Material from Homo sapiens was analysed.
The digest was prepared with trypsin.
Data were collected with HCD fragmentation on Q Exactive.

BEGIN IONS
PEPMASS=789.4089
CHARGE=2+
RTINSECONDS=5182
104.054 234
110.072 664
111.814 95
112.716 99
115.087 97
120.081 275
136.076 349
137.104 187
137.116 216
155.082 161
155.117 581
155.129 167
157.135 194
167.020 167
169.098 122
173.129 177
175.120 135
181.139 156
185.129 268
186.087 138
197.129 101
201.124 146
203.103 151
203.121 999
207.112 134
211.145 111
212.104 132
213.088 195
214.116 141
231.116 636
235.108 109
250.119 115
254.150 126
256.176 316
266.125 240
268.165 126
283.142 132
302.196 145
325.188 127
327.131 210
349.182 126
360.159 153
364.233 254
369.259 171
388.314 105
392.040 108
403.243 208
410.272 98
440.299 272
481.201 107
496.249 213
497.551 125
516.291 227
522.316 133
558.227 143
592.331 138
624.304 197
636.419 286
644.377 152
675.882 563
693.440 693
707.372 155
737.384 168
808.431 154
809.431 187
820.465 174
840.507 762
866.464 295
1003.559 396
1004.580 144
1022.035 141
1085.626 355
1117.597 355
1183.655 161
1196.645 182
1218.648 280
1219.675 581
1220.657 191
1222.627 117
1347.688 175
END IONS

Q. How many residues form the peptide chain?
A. Peptide length = 14 residues.

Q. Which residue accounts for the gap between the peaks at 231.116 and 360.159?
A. Spacing 129.043 -> glutamate (E), residue mass 129.043.

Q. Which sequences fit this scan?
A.
1. VMETNYFGPVALTK[Label:13C(6)15N(2)] [firm]

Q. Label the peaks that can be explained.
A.
104.054: immonium M
120.081: immonium F
136.076: immonium Y
137.116: y1-H2O
155.129: y1
203.121: a2
231.116: b2
254.150: int(GPV)
256.176: y2
268.165: int(PVA)
325.188: int(GPVA)
360.159: b3
369.259: y3
440.299: y4
558.227: b5-NH3
636.419: y6
693.440: y7
840.507: y8
1003.559: y9
1117.597: y10
1218.648: y11
1347.688: y12

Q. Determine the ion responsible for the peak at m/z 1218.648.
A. m/z 1218.648 is labelled y11, which refers to the last 11 residues (TNYFGPVALTK), charge 1+.